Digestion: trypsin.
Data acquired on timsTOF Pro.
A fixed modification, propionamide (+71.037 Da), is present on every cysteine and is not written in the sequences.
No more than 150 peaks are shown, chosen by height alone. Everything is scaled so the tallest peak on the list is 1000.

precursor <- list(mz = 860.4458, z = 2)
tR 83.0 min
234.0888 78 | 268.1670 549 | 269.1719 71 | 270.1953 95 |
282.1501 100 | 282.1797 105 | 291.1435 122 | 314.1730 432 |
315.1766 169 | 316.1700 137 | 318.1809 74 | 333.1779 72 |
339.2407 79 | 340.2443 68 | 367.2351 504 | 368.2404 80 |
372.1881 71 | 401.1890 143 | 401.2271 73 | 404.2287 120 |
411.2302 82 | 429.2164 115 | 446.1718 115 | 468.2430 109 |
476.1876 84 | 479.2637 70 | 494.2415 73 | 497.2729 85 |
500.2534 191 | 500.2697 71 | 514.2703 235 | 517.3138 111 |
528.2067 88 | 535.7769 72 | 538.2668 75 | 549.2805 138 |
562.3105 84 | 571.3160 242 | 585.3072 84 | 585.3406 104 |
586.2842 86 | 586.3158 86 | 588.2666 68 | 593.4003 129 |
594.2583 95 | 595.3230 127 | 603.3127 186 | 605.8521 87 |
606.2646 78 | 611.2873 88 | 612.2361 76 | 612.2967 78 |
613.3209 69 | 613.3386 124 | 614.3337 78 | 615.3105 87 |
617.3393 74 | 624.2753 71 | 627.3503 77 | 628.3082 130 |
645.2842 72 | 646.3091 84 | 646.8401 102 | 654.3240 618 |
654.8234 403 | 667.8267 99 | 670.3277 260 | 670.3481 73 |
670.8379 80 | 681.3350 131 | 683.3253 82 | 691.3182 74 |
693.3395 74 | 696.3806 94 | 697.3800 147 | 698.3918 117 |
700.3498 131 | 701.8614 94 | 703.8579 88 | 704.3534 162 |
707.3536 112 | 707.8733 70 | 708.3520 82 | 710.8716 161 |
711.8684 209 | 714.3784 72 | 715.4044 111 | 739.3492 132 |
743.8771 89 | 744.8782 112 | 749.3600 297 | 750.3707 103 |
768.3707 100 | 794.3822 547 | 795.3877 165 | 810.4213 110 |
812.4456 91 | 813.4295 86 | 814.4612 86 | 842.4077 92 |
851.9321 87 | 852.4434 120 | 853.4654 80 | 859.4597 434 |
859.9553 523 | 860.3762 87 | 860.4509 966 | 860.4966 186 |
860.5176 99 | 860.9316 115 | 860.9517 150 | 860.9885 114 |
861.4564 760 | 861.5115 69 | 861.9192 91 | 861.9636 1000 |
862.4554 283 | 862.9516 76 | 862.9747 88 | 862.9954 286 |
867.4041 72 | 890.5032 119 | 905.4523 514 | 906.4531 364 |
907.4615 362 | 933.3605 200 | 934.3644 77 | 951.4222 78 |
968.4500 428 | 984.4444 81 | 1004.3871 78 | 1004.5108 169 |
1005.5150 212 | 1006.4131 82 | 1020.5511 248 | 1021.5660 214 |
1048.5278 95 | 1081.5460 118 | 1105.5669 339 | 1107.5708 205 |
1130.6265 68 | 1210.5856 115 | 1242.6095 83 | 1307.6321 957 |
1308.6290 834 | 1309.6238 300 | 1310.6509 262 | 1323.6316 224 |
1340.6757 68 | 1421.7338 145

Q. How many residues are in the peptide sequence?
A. Residues: 15.

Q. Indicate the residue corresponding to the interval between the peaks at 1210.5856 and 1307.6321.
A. Subtraction gives 97.0465, which matches the residue mass of proline (P) (97.0528).

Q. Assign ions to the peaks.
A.
333.1779 → y(3) +DAK
611.2873 → y(5) +MF
739.3492 → y(6) +Q
867.4041 → y(7) +Q
968.4500 → y(8) +T
1081.5460 → y(9) +L
1210.5856 → y(10) +E
1307.6321 → y(11) +P
654.3240 → y(11)^2
703.8579 → y(12)^2 +V
314.1730 → b(3) +(fo)-ALT
853.4654 → b(8)
594.2583 → y(5)-NH3
951.4222 → y(8)-NH3
851.9321 → precursor-NH3^2
315.1766 → b(3) iso1
654.8234 → y(11)^2 iso1
1308.6290 → y(11) iso1
1309.6238 → y(11) iso2

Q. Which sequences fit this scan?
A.
* (fo)-ALTVPELTQQMFDAK (confidence 85%)
* anything else (confidence 15%)

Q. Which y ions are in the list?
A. y3, y5, y6, y7, y8, y9, y10, y11 and y12.

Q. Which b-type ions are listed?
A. b3 and b8.